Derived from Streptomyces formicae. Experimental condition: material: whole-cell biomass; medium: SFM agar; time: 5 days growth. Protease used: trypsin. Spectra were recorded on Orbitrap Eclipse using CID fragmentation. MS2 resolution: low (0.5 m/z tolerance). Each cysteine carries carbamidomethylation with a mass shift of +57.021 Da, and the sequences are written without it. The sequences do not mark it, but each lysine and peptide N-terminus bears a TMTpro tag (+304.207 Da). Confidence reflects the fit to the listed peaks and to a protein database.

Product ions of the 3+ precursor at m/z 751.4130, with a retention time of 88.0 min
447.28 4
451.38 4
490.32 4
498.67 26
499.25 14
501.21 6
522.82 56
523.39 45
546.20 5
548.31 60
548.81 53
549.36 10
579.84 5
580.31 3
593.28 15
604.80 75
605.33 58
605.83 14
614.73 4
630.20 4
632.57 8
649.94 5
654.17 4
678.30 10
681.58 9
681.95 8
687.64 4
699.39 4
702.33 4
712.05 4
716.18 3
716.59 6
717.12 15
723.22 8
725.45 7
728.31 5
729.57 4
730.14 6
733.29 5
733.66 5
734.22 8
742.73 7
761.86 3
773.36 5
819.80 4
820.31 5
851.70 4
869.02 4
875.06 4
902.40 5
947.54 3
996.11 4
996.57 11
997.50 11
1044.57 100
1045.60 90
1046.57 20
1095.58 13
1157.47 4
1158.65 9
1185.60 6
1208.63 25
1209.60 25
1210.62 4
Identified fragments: y10 = 1044.57, b9²⁺ = 604.80, b8²⁺ = 548.31, y10²⁺ = 522.82, b9 = 1208.63, y5-H2O or b7²⁺ = 499.25, b8 = 1095.58, b7 = 996.57, b2 = 447.28, y9 = 947.54
Candidate: AAFESGEVLPPYGISIAAR
Assignment confidence: 90%
Alternative assignments: nothing close
Formula: C97[13C]7H163N23[15N]2O30; Theoretical neutral mass: 2251.2173 Da; Precursor error: -0.1 ppm; Matched intensity: 37%; Backbone bonds with an ion: 5 of 18; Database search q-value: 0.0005; Measured neutral mass: 2251.217 Da; Order not shown by the fragments: A1-A2, F3-E7, P11-R19